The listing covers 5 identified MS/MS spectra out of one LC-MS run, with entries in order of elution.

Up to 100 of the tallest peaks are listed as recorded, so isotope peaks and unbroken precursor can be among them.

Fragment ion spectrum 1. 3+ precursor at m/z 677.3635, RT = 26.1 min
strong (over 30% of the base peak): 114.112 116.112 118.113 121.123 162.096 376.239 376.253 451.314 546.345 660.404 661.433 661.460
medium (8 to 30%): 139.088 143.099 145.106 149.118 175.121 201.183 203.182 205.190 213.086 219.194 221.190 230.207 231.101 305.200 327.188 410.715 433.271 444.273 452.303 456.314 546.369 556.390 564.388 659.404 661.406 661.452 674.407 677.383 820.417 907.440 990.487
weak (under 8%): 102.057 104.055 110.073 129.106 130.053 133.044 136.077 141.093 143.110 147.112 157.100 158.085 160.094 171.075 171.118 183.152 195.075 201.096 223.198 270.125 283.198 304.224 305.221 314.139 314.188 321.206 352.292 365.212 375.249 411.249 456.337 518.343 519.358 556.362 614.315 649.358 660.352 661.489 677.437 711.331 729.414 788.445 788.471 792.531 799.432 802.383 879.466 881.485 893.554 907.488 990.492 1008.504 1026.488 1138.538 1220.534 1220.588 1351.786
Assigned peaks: y1 +K(itraq8) = 451.314, y3 +PI = 661.452, y5 +TM = 893.554, b1 +(itraq8)-A = 376.253, b2 +G = 433.271, b3 +L = 546.345, b4 +N = 660.404, b5 +C(cam) = 820.417, b6 +S = 907.440, b7 +T = 1008.504, b7-H2O = 990.492, b9-H2O = 1220.588, a6 = 879.466, imm M = 104.055, imm C(cam) = 133.044, reporter = 114.112, reporter = 116.112, reporter = 118.113, reporter = 121.123, b4 M+1 = 661.406
ID: (itraq8)-AGLNC(cam)STETMPIK(itraq8)
ID confidence: high, 99%
Mass error: -5.5 ppm
Species: Felis catus

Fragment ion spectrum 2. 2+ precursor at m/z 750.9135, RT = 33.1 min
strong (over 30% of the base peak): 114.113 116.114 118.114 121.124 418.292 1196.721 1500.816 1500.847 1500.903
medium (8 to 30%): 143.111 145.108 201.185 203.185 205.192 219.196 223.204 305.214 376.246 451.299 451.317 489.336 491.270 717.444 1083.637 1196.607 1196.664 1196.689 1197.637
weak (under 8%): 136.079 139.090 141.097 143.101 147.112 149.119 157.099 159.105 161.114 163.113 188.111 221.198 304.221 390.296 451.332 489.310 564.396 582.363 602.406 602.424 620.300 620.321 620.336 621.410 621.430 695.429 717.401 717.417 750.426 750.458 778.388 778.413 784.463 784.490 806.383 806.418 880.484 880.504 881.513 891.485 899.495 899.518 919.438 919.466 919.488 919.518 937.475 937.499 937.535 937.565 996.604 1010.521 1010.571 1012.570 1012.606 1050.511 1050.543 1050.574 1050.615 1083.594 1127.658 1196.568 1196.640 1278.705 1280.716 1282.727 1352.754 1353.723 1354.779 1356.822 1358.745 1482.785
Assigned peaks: y1 +K(itraq8) = 451.317, y2 +M = 582.363, y3 +L = 695.429, y4 +W = 881.513, y5 +E = 1010.571, b1 +(itraq8)-A = 376.246, b2 +D = 491.270, b3 +E = 620.321, b4 +W = 806.383, b5 +L = 919.488, b6 +M = 1050.511, a5 = 891.485, parent = 1500.816, reporter = 114.113, reporter = 116.114, reporter = 118.114
ID: (itraq8)-ADEWLMK(itraq8)
ID confidence: fairly high, 90%
Mass error: -9.5 ppm

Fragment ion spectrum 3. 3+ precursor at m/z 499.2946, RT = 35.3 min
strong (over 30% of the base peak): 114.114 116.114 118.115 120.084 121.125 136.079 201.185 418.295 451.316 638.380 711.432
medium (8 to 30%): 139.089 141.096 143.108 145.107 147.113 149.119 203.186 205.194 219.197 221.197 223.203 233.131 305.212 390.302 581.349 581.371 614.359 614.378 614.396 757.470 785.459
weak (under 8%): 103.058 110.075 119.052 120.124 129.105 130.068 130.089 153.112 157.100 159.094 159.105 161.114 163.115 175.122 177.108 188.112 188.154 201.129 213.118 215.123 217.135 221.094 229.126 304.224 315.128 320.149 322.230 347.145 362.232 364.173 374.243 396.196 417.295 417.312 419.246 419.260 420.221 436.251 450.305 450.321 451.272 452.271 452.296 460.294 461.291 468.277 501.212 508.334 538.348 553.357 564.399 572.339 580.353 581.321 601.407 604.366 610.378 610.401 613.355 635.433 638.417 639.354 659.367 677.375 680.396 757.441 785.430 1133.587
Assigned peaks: y1 +K(itraq8) = 451.316, y2 +Y = 614.378, y3 +P = 711.432, b1 +(itraq8)-L = 418.295, b3 +YG = 638.380, a1 = 390.302, a2 = 553.357, a3 = 610.378, int YG = 221.094, intact tag = 305.212, reporter = 114.114, reporter = 116.114, reporter = 118.115
ID: (itraq8)-LYGFPYK(itraq8)
ID confidence: high, 99%
Mass error: -5.1 ppm
Species: Felis catus

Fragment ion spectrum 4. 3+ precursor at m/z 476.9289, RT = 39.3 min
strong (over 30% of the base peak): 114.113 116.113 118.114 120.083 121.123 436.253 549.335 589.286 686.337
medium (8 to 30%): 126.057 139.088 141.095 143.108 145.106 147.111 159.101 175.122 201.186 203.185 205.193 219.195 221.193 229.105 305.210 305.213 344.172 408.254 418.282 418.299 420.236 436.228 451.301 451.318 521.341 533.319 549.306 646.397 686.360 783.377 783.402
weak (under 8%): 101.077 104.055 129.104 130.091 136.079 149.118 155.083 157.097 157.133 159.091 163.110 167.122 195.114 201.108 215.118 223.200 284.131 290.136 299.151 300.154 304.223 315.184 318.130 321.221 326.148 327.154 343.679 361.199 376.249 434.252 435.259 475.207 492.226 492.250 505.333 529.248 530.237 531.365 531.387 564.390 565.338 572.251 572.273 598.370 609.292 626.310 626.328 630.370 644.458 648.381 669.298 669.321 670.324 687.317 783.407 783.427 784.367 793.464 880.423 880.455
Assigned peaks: y1 +R = 175.122, y2 +W = 361.199, y3 +M = 492.250, y4 +P = 589.286, y5 +P = 686.337, y5++ = 343.679, y6 +P = 783.402, y7 +P = 880.455, b1 +(itraq8)-M = 436.253, b2 +L = 549.335, b3 +P = 646.397, y2-NH3 = 344.172, y3-NH3 = 475.207, y4-NH3 = 572.273, y5-NH3 = 669.321, a1 = 408.254, a2 = 521.341, int PPPMW = 609.292, imm M = 104.055, imm W = 159.091, intact tag = 305.213, reporter = 114.113, reporter = 116.113, reporter = 118.114, y5-NH3 M+1 = 670.324
ID: (itraq8)-MLPPPPMWR
ID confidence: high, 99%
Mass error: -5.3 ppm
Species: Felis catus

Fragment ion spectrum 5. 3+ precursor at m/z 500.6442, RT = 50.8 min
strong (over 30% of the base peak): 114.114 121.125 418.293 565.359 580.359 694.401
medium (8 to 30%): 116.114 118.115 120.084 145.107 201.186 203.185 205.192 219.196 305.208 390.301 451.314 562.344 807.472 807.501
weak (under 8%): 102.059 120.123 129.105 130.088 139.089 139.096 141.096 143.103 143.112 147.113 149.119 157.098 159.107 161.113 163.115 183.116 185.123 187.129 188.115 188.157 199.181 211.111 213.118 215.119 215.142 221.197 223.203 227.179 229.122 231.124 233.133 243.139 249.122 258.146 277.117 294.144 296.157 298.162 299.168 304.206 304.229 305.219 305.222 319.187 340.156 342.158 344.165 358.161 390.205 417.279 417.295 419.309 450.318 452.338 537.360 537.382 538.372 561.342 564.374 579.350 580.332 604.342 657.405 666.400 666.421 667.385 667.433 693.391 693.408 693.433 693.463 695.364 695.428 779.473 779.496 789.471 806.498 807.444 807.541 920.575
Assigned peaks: y1 +K(itraq8) = 451.314, y2 +E = 580.359, y3 +L = 693.433, b1 +(itraq8)-L = 418.293, b2 +F = 565.359, b3 +E = 694.401, b4 +L = 807.501, b5 +L = 920.575, y2-H2O = 562.344, b4-H2O = 789.471, a1 = 390.301, a2 = 537.360, a3 = 666.421, int FE-CO = 249.122, int FE = 277.117, intact tag = 305.208, reporter = 114.114, reporter = 116.114, reporter = 118.115
ID: (itraq8)-LFELLEK(itraq8)
ID confidence: high, 99%
Mass error: -7.5 ppm

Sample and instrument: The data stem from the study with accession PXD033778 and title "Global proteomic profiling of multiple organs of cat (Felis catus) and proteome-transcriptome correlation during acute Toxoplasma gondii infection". Biological source: Felis catus. Experimental condition: time: 7 days post-infection. Digestion: trypsin. The spectra were recorded on TripleTOF 5600.